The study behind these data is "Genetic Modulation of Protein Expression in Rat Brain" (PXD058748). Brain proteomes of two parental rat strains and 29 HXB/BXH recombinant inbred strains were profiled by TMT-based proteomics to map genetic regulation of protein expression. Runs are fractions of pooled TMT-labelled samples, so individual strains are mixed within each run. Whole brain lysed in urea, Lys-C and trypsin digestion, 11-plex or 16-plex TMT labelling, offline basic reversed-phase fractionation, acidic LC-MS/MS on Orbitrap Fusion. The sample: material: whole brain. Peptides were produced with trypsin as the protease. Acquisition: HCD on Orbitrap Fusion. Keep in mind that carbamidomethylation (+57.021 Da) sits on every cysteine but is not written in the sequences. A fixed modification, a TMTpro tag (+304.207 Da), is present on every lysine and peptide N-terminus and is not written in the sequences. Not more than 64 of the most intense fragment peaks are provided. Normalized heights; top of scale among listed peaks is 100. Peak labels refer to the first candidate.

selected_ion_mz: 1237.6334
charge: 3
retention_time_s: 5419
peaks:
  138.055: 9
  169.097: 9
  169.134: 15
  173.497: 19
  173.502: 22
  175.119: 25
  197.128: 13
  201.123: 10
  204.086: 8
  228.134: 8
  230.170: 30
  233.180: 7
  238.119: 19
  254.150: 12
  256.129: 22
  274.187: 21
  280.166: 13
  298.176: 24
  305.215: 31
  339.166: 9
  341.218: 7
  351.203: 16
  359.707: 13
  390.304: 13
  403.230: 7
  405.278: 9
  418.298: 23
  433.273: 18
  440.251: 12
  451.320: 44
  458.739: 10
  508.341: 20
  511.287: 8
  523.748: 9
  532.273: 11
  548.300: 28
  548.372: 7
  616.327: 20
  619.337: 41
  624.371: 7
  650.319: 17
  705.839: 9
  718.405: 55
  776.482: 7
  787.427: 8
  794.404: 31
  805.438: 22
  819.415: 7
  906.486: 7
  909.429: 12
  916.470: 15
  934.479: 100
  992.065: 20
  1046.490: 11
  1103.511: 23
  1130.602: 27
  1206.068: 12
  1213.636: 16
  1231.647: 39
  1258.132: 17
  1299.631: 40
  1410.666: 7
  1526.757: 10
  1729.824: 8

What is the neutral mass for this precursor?
With 1.00728 as the proton mass, (m/z − 1.00728) × 3 = 3709.878 Da.

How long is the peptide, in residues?
Length: 32 residues.

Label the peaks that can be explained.
y_1 +R 175.119 | y_2 +V 274.187 | y_3 +E 403.230 | y_4 +E 532.273 | y_6 +YV 794.404 | y_7 +D 909.429 | y_8 +H 1046.490 | y_8²⁺ 523.748 | y_9 +G 1103.511 | y_11 +PV 1299.631 | y_11²⁺ 650.319 | y_13 +VQ 1526.757 | b_1 +Q 433.273 | b_2 +D 548.300 | b_3 +A 619.337 | b_4 +V 718.405 | b_5 +S 805.438 | b_6 +E 934.479 | b_8 +PV 1130.602 | b_9 +T 1231.647 | y_12-NH3 1410.666 | y_12-NH3²⁺ 705.839 | b_5-H2O 787.427 | b_6-H2O 916.470 | b_9-H2O 1213.636 | a_1 405.278 | a_6 906.486 | PA internal 169.097 | PV-CO internal 169.134 | PV internal 197.128 | VT internal 201.123 | VQ internal 228.134 | PAS-H2O internal 238.119 | PVG internal 254.150 | PAS internal 256.129 | PVT-H2O internal 280.166 | PVT internal 298.176 | PASLA internal 440.251 | PASLAA internal 511.287 | tag ion 305.215

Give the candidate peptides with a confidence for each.
- QDAVSEPVTPASLAALQSDVQPVGHDYVEEVR	99%

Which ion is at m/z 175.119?
mz=175.119; ion=y_1; description=the last residue (R), charge 1+